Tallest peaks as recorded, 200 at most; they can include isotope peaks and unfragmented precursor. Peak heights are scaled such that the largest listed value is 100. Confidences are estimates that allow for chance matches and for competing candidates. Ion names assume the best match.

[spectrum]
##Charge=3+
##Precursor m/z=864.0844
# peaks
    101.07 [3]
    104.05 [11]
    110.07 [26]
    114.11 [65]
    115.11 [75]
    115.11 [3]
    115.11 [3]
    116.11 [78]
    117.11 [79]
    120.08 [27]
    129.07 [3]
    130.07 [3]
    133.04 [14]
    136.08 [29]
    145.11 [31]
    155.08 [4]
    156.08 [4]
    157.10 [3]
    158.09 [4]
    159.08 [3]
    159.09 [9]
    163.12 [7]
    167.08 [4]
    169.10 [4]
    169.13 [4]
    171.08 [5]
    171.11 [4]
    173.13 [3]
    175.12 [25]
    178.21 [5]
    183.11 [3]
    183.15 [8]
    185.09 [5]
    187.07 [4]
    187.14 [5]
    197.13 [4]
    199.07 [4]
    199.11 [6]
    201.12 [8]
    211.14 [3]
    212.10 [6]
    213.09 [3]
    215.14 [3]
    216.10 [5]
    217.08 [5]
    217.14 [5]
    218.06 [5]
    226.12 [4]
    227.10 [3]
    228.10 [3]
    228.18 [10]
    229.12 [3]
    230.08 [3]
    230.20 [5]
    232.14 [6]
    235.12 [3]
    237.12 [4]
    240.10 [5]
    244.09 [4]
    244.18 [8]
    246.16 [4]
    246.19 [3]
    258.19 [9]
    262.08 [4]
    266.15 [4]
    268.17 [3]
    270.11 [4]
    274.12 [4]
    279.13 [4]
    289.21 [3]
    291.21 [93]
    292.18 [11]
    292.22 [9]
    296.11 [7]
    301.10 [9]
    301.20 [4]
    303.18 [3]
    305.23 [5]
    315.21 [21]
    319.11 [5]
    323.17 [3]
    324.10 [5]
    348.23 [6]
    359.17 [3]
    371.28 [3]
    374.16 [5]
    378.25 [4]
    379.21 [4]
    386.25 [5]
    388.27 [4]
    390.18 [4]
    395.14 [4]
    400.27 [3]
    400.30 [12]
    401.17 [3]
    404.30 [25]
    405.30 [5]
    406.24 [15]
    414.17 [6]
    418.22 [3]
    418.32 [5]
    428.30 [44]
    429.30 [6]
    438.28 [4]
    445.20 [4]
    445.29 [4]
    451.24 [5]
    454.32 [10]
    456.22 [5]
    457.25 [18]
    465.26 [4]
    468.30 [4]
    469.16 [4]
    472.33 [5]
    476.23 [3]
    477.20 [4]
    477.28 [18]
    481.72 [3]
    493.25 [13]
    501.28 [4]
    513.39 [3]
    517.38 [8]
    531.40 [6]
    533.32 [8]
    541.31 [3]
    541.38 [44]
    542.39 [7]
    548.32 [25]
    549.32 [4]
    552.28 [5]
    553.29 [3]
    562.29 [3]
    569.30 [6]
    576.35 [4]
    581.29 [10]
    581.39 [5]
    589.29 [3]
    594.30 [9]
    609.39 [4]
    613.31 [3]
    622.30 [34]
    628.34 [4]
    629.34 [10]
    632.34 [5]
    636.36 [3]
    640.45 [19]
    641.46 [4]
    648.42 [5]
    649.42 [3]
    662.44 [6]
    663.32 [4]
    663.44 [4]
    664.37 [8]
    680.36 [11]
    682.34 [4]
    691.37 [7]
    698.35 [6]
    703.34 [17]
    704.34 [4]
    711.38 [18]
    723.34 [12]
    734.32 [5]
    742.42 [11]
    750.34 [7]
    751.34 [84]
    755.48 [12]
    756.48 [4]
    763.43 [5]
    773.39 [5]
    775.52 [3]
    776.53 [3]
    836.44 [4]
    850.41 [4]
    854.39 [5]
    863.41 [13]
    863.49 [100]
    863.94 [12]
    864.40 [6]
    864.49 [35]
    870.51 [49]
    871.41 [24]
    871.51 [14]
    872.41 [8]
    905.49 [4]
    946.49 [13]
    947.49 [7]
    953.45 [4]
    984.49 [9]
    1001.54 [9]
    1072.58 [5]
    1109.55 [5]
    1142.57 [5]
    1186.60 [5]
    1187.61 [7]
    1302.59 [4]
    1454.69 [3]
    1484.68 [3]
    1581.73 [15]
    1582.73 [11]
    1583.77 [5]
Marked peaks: 104.05 imm. M; 114.11 reporter ion; 115.11 reporter ion; 115.11 reporter ion; 115.11 reporter ion; 116.11 reporter ion; 117.11 reporter ion; 133.04 imm. C(cam); 136.08 imm. Y; 145.11 cleaved tag; 159.08 int GT; 187.07 int AD; 187.14 int TI-CO; 197.13 int TI-H2O; 199.07 int DT-H2O; 215.14 int TI; 217.08 int DT; 218.06 int C[Carbamidomethyl]G; 244.18 b1; 262.08 int TC[Carbamidomethyl]; 266.15 y4-NH3 2+; 274.12 int IC[Carbamidomethyl]; 291.21 y1; 292.22 y1 M+1; 296.11 int C[Carbamidomethyl]Y-CO; 301.10 int TC[Carbamidomethyl]G-H2O; 315.21 b2; 319.11 int TC[Carbamidomethyl]G; 324.10 int C[Carbamidomethyl]Y; 395.14 int C[Carbamidomethyl]YA; 400.30 a3; 406.24 y2; 428.30 b3; 429.30 b3 M+1; 477.28 y3; 513.39 a4; 541.38 b4; 542.39 b4 M+1; 548.32 y4; 549.32 y4 M+1; 640.45 b5; 641.46 b5 M+1; 711.38 y5; 755.48 b6; 756.48 b6 M+1; 854.39 y6-NH3; 870.51 b7; 871.41 y6; 871.51 b7 M+1; 872.41 y6 M+1; 984.49 y7; 1001.54 b8; 1072.58 b9; 1142.57 y9; 1187.61 b10; 1302.59 y10
Match: [iTRAQ4plex]-VAILVDDMADTC[Carbamidomethyl]GTIC[Carbamidomethyl]YAADK[iTRAQ4plex], 0.99
Precursor error: -2.1 ppm
Cleavages seen: 19 of 20
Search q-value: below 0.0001
Taxon: Mus musculus
Residues whose order the peaks leave open: G13-T14

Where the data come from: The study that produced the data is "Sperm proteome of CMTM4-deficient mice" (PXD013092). Sample: Mus musculus. Conditions of this sample: material: sperm; itraq mix: Cmtm4 knockout and wild type. Protease: trypsin. Mass spectrometer used: Q Exactive.